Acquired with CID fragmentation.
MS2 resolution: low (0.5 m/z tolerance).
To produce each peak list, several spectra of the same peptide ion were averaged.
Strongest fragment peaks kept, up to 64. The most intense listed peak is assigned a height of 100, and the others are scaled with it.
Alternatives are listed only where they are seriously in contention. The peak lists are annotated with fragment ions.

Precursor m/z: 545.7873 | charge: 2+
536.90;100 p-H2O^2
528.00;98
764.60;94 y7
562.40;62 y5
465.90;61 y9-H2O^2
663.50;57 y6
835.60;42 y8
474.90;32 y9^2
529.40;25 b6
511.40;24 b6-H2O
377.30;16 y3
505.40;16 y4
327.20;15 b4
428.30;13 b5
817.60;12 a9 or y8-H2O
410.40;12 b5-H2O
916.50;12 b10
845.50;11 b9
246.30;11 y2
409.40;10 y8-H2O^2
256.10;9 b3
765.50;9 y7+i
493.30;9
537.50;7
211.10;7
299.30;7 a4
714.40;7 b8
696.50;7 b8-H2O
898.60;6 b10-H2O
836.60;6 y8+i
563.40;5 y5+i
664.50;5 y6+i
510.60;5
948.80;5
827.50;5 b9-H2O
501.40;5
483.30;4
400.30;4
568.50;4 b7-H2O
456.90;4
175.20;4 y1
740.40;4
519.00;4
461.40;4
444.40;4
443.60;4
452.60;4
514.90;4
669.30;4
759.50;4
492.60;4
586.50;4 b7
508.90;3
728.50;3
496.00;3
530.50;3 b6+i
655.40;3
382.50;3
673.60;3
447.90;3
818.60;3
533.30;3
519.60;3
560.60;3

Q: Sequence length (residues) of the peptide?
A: 11 residues.

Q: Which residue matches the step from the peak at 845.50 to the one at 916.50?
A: The spacing comes out at 71.00. That corresponds to alanine (A), residue mass 71.04.

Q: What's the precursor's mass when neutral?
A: In daltons, 1089.560, from (m/z − 1.00728) × 2.

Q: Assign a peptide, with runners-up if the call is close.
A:
- AALATTGQMAR - 99%

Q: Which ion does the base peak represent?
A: The peak at m/z 536.90 belongs to p-H2O^2, i.e. the whole peptide after loss of water.

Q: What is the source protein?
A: Vitellogenin-1 (VTG1, P87498), residues 1514 to 1524.

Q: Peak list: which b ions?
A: b3, b4, b5, b6, b7, b8, b9 and b10.